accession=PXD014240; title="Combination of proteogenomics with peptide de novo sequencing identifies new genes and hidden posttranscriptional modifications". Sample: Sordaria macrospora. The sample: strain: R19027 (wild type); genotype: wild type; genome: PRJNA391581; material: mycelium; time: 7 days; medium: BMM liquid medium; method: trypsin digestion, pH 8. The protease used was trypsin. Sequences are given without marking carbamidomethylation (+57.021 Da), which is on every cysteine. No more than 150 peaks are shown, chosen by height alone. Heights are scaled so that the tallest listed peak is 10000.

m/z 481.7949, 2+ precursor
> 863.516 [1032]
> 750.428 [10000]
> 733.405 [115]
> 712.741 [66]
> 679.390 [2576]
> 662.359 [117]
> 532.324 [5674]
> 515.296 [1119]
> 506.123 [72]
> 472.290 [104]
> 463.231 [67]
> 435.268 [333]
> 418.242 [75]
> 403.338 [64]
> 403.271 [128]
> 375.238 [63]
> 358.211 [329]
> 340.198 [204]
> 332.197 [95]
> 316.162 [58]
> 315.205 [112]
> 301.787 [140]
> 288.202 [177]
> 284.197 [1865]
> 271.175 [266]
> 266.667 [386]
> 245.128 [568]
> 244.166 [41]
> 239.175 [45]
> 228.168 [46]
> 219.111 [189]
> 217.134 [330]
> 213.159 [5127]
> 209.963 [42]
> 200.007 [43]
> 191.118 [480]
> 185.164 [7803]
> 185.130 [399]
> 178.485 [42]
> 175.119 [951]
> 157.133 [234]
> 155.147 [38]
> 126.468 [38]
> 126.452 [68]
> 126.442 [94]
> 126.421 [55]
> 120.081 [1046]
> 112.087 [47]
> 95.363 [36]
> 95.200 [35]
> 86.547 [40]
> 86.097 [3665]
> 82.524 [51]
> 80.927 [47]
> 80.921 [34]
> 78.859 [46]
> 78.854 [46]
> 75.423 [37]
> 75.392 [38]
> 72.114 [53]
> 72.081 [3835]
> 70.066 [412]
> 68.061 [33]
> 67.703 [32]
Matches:
#1 VLAFPFLR	very high
Calculated mass: 961.5749 Da; Precursor error: +0.3 ppm; Backbone bonds with an ion: 7 of 7; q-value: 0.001; Organism: Sordaria macrospora; Termini: one end was not made by the enzyme; Residues whose order the peaks leave open: none
Ion assignments:
* 750.428 = y6
* 185.164 = a2
* 532.324 = y4
* 213.159 = b2
* 72.081 = immonium V
* 86.097 = immonium L/I
* 679.390 = y5
* 284.197 = b3
* 515.296 = y4-NH3
* 120.081 = immonium F
* 863.516 = y7
* 175.119 = y1
* 245.128 = FP internal
* 191.118 = AF-CO internal
* 70.066 = immonium P
* 266.667 = y4 2+
* 435.268 = y3
* 217.134 = FP-CO internal
* 358.211 = PFL internal
* 271.175 = y2-NH3
* 340.198 = y5 2+
* 219.111 = AF internal
* 288.202 = y2
* 662.359 = y5-NH3
* 733.405 = y6-NH3
* 332.197 = LAF internal
* 418.242 = y3-NH3
* 463.231 = AFPF internal
* 112.087 = immonium R-NH3